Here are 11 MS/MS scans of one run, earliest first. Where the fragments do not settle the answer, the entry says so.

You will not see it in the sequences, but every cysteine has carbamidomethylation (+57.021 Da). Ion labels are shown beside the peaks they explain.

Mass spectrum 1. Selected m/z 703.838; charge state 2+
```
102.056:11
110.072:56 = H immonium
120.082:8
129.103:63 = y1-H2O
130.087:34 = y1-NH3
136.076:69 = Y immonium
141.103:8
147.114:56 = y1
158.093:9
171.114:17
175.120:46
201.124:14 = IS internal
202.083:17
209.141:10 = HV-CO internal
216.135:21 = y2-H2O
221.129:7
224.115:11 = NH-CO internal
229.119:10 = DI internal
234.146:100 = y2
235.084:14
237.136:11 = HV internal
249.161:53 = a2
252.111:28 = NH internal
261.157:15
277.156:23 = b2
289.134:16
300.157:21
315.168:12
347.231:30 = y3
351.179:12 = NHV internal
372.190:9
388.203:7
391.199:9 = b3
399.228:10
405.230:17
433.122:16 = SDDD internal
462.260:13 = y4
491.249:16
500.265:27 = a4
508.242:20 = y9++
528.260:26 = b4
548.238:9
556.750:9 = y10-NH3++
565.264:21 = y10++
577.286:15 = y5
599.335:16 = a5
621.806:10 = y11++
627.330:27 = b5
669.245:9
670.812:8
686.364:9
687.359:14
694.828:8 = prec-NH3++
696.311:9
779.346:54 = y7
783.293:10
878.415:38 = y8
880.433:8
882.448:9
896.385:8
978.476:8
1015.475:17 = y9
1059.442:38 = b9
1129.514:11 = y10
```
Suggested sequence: YLNHVSDDDISK via the M+1 peak - 99%
Mods: none
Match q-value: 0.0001
Protein: Phosphoglycerate mutase (GPM2, Q59VM6)
Position in protein: 197-208

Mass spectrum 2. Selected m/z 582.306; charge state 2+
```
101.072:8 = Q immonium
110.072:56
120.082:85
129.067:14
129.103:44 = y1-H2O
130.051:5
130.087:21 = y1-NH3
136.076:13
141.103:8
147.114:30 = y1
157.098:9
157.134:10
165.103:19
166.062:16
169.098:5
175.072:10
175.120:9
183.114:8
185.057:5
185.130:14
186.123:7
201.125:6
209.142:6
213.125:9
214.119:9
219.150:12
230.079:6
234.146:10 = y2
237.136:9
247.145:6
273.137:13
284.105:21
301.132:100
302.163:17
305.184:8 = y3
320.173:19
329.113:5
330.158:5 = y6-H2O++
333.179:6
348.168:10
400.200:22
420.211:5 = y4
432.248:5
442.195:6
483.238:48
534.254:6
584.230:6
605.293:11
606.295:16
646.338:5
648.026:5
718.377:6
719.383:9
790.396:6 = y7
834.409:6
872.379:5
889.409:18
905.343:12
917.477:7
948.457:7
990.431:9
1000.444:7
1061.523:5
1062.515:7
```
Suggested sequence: STIALEQDASK via the M+1 peak - 80%

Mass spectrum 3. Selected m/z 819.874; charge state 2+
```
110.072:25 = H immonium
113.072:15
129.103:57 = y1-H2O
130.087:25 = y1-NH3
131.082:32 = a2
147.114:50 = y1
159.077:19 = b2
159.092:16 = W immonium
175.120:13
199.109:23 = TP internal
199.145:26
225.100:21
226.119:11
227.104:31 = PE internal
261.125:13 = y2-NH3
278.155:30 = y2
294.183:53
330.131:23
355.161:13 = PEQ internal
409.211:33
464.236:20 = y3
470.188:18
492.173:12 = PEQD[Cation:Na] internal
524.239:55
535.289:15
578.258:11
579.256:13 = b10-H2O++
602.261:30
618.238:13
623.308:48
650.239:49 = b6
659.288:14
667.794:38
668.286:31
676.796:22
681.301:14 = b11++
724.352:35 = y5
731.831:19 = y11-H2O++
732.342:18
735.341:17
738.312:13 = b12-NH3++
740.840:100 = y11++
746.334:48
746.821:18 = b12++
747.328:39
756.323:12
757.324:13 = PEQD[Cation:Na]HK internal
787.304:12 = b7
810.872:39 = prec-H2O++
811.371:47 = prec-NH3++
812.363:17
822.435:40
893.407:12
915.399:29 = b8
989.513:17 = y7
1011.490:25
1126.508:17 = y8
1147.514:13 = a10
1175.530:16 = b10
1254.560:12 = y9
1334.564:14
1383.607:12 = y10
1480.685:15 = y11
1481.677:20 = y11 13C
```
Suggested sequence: GTPEQDHKPYWMK with a sodium ion in place of a proton (+21.982 Da); the site is not settled - 90%
Protein: Cytochrome c oxidase subunit 4, mitochondrial (COX4, Q5ALV5)
Position in protein: 116-128

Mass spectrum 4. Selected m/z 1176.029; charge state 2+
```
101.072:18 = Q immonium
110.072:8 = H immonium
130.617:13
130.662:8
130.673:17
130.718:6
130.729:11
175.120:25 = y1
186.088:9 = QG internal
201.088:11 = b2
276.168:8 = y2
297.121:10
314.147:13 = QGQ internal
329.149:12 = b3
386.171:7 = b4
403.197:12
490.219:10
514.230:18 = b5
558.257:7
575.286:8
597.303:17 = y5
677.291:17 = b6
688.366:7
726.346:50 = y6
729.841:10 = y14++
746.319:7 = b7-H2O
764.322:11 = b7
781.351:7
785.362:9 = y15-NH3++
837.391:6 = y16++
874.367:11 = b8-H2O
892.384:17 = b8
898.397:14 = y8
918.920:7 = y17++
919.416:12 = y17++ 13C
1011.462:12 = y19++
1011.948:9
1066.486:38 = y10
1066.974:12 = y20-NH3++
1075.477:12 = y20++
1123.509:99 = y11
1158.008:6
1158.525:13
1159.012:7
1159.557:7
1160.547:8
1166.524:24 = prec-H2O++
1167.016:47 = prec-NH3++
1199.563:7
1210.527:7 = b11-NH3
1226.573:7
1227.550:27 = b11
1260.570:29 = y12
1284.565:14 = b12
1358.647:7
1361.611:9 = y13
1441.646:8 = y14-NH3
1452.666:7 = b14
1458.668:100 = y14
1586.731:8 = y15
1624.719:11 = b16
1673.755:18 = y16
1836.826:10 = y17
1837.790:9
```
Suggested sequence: AEQGQYSQPTHGPAGDESSFTR via the M+1 peak - 99%
Mods: none
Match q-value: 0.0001
Protein: Protein SUR7 (SUR7, Q5A4M8)
Position in protein: 218-239

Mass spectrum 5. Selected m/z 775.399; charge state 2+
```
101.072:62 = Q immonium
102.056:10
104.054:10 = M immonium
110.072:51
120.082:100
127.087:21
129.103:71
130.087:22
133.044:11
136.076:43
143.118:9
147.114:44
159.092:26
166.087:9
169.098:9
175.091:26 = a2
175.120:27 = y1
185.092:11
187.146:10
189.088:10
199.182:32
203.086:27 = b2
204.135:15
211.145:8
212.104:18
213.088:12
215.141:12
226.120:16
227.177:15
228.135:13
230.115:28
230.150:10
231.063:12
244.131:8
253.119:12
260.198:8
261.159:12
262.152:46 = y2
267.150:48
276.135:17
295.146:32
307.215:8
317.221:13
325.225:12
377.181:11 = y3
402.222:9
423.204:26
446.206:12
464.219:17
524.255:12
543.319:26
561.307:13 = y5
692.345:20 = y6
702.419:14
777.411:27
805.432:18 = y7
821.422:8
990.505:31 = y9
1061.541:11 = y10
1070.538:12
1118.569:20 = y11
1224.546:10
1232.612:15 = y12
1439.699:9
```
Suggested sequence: AMLNGAGQLMALDSR via the M+2 peak - 99%
Mods: none
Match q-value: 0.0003
Protein: Lysophospholipase (PLB4.5, A0A1D8PGF0)
Position in protein: 116-130

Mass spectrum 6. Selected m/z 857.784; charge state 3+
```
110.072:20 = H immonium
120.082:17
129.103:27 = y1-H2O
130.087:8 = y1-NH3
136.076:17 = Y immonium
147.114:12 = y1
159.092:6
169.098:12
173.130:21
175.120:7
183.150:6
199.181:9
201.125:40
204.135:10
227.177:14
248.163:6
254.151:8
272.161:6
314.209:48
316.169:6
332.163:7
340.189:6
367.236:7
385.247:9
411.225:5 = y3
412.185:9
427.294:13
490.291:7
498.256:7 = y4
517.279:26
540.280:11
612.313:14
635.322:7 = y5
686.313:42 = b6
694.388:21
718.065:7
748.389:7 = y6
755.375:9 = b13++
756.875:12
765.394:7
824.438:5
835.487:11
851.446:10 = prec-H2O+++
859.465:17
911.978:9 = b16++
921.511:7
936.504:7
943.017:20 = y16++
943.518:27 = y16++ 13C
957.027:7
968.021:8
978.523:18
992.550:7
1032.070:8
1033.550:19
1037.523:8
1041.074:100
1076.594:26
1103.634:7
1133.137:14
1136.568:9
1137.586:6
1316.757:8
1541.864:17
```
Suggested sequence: ERGDIDPNRDLIDSLLIHSTYK via the M+1 peak - 90%
Mods: none
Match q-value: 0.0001
Protein: Lanosterol 14-alpha demethylase (ERG11, P10613)
Position in protein: 266-287

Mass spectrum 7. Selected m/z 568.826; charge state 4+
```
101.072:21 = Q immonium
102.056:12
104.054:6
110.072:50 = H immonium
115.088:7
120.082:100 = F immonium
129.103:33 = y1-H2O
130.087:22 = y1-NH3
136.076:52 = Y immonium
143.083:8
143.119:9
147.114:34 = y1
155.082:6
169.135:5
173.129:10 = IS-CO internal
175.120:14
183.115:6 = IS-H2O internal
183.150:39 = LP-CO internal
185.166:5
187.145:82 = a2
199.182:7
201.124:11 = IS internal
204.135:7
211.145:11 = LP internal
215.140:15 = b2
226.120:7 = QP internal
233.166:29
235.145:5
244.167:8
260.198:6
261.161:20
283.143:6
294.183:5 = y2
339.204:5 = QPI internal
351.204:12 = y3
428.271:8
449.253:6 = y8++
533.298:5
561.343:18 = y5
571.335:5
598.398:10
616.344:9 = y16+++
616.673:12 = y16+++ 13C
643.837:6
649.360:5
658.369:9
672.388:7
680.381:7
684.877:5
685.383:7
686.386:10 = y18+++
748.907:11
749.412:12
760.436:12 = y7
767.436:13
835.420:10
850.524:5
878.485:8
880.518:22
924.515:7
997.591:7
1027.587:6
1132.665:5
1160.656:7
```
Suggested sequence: TLPISLRPSVFYHAQPIGFK via the M+1 peak - 90%
Mods: none
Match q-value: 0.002
Protein: Glucose-signaling factor 2 (CAALFM_C100210CA, A0A1D8PC56)
Position in protein: 50-69

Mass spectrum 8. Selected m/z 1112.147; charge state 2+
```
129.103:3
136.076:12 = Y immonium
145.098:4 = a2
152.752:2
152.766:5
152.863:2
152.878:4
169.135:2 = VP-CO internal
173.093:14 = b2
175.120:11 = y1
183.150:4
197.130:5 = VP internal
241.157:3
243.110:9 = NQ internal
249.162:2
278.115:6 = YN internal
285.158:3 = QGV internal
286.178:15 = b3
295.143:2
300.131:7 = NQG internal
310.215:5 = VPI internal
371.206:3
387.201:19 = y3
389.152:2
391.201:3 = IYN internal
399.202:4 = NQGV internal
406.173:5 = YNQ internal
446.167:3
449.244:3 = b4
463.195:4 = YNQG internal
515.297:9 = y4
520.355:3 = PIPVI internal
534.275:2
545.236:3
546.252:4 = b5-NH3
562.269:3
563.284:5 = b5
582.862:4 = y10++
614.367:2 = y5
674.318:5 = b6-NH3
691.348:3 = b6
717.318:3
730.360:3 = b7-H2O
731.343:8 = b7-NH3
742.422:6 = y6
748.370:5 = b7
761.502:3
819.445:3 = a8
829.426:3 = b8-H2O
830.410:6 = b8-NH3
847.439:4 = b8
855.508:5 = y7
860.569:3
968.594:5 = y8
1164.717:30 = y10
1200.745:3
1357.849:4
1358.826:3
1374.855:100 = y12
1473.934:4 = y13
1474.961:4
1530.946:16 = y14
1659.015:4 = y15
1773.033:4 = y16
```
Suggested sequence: TAIYNQGVPIPVIIQVKPDR via the M+2 peak - 99%
Mods: none
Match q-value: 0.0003
Protein: Large ribosomal subunit protein uL11m (MRPL19, Q5AAS9)
Position in protein: 45-64

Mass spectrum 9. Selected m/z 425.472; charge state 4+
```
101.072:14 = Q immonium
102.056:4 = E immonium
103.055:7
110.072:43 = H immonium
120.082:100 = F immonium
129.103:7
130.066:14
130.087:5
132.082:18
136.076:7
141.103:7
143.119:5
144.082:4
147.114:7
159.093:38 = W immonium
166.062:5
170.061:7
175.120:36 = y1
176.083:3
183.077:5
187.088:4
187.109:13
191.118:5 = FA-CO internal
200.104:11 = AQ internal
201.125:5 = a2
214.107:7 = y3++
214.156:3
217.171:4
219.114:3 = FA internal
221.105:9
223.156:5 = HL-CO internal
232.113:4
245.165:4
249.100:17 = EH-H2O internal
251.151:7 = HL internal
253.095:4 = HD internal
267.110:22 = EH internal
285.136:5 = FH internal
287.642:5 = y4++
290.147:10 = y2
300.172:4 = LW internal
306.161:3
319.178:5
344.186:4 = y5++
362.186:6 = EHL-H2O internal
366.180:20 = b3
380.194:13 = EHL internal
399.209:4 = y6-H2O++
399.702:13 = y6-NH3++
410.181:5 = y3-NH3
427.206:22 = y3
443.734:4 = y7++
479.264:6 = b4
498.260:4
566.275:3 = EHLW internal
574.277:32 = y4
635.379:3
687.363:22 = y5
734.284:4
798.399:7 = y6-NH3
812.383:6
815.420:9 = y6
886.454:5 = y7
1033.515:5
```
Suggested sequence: VEHLWFAQLFHDR via the M+1 peak - 99%
Mods: none
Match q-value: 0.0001
Protein: Isocitrate lyase (ICL1, Q9P8Q7)
Position in protein: 131-143

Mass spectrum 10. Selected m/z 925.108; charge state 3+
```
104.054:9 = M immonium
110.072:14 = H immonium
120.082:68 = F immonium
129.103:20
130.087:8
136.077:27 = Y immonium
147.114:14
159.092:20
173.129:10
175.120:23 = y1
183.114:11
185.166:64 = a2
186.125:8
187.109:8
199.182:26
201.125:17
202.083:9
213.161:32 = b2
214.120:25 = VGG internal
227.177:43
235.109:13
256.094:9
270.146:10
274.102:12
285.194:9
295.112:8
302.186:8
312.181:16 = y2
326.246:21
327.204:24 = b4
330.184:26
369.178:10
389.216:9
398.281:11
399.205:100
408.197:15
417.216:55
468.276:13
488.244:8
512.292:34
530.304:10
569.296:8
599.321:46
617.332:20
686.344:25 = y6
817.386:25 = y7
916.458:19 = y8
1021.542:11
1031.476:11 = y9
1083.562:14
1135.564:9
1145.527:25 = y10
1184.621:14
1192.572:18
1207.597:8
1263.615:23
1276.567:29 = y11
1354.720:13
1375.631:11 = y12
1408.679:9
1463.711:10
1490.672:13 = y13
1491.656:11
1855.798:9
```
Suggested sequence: LVGGVFSSVASNYDVMNDVMSMGVHR via the M+2 peak - 80%; LVGGVFSSVASN[Deamidated]YDVMNDVMSMGVHR via the M+1 peak - 15%
Protein: 2-methoxy-6-polyprenyl-1,4-benzoquinol methylase, mitochondrial (COQ5, Q59ZE2)
Position in protein: 63-88

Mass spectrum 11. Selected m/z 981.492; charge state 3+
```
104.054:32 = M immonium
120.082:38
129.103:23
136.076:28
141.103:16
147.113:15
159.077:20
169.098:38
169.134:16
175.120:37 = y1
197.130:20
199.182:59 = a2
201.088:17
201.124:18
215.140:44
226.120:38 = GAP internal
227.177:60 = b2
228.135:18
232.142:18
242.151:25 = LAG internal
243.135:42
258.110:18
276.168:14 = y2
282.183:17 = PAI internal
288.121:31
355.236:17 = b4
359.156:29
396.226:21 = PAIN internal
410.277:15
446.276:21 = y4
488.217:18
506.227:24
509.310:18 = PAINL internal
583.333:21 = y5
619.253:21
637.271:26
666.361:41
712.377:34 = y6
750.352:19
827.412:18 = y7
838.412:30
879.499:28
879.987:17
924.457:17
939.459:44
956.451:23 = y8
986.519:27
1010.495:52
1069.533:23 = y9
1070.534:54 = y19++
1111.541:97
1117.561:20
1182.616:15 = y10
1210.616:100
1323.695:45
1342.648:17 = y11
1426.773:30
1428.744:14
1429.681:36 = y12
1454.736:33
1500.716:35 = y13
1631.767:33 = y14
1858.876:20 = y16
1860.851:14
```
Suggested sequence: LLAGMSTGAPAINLMASCLLEDEHGITR via the M+1 peak - 98%
Mods: only the fixed ones
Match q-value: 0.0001
Protein: Phospholipase (PLD1, A0A1D8PF62)
Position in protein: 251-278

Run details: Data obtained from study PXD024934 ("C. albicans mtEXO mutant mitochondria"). The material is from Candida albicans. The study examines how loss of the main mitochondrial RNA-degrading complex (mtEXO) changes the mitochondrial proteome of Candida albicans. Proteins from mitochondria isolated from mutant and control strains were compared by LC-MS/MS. The sample: material: isolated mitochondria; extract: FASP trypsin digest. The digest was prepared with trypsin. The fragmentation method was HCD, and the measurements were made on LTQ Orbitrap Elite.